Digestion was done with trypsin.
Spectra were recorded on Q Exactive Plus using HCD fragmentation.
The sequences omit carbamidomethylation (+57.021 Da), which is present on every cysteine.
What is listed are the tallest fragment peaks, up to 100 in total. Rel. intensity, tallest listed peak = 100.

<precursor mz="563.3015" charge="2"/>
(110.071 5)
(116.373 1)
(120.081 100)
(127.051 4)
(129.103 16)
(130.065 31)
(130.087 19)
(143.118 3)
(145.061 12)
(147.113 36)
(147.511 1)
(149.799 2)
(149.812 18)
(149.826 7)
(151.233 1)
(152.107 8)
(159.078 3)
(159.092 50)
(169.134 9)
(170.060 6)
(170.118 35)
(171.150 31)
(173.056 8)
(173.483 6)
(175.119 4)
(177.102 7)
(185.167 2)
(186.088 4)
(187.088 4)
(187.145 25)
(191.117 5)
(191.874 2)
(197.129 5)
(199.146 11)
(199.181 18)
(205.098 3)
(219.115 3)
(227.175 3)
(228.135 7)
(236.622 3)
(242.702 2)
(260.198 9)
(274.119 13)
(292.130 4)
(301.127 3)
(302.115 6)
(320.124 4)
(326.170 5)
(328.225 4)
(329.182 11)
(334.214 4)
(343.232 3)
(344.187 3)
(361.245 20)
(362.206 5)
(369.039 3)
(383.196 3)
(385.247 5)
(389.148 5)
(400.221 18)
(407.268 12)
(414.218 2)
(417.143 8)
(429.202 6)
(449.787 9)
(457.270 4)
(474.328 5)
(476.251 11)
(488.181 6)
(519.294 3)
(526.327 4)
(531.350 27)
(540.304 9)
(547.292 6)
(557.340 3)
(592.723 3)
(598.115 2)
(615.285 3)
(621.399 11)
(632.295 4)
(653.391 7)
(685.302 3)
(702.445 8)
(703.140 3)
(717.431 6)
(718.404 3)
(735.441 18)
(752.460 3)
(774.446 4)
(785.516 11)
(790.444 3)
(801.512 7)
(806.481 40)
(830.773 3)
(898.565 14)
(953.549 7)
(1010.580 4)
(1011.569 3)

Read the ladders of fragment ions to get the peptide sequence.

Precursor at m/z 563.3015 and 2+, hence neutral mass 1124.588 Da.

With water plus a proton (19.018) as the starting point, the y ladder from the C-terminus reads:
y1 147.113: +128.095 = K
y2 260.198: +113.085 = L/I
y3 407.268: +147.070 = F
y(n) 621.399: +214.131 = a gap that could be L/I + T
y(n) 735.441: +114.042 = N
y(n) 806.481: +71.040 = A
y(n) 953.549: +147.068 = F
y(n) 1010.580: +57.031 = G
Step from the last y ion to MH+: 115.02 = D

We read the b series from the N-terminus, starting from a proton (1.007):
b2 173.056: +172.049 = a gap that could be D + G
b3 320.124: +147.068 = F

These steps get as far as DGFAN{214.131}FLK, leaving the gaps open. L = Leu or Ile.

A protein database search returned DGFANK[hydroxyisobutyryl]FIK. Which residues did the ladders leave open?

214.131 Da is K[hydroxyisobutyryl], whose residues add up to 214.132.
Whole peptide: calculated 1124.587 Da, measured 1124.588.

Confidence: 90%
Peak labels: {"y1 +K": 147.113, "y2 +I": 260.198, "y3 +F": 407.268, "y4 +K[hydroxyisobutyryl]": 621.399, "y5 +N": 735.441, "y6 +A": 806.481, "y7 +F": 953.549, "y8 +G": 1010.580, "b2 +DG": 173.056, "b3 +F": 320.124, "y1-H2O": 129.103, "y1-NH3": 130.087, "b3-H2O": 302.115, "b5-NH3": 488.181, "a2": 145.061, "a3": 292.130, "internal ANK[hydroxyisobutyryl]": 400.221, "internal NK[hydroxyisobutyryl]F": 476.251, "internal FANK[hydroxyisobutyryl]": 547.292, "imm F": 120.081}